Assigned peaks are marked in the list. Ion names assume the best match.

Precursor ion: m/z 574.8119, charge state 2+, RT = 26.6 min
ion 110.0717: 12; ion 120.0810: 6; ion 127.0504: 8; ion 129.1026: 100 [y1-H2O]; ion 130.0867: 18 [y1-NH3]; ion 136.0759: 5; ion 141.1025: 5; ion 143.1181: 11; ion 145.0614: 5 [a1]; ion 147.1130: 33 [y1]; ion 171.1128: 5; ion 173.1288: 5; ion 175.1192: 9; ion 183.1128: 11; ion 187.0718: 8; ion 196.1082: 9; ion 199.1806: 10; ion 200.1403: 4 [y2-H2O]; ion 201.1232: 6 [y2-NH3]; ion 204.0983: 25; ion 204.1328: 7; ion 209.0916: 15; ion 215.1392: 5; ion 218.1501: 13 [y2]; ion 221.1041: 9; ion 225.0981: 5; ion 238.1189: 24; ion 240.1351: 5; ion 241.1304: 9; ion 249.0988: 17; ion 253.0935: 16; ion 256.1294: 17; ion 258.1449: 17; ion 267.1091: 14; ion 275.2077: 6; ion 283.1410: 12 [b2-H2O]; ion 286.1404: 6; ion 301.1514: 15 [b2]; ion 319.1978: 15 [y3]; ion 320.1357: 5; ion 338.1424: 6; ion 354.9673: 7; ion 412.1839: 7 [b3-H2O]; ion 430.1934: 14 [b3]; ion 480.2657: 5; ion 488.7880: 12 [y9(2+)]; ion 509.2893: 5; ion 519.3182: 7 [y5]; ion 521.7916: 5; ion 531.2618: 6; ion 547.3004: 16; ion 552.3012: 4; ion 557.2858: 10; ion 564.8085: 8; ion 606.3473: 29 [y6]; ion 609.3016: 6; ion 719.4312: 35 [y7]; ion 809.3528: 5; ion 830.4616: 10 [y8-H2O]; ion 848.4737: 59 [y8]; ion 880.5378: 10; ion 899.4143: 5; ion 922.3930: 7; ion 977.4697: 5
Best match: [Carbamidomethyl]-DKEISSLTAK
Certainty: highly likely, 85%
Other possibilities: none of these, less likely, 15%
Molecular formula: C48H85N13O19
Monoisotopic mass: 1147.6085 Da
Bonds covered: 8 of 9
Protein match: Myosin heavy chain, muscle (GEV33_005107, A0A8J6HQ90)
Protein positions: 1486-1495
Organism: Tenebrio molitor
Neutral mass: 1147.609 Da

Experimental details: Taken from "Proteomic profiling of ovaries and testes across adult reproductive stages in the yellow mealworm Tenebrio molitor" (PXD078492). The material is from Tenebrio molitor. The study profiles the proteomes of adult yellow mealworm gonads to follow reproductive ageing. Ovaries and testes were taken from one eclosion cohort at 1, 20 and 50 days after eclosion: newly emerged adults, peak oviposition and post-peak. Sample details: material: ovary; time: 1 days post-eclosion. Proteins were digested with trypsin. Spectra were acquired by HCD fragmentation; the instrument was Q Exactive HF.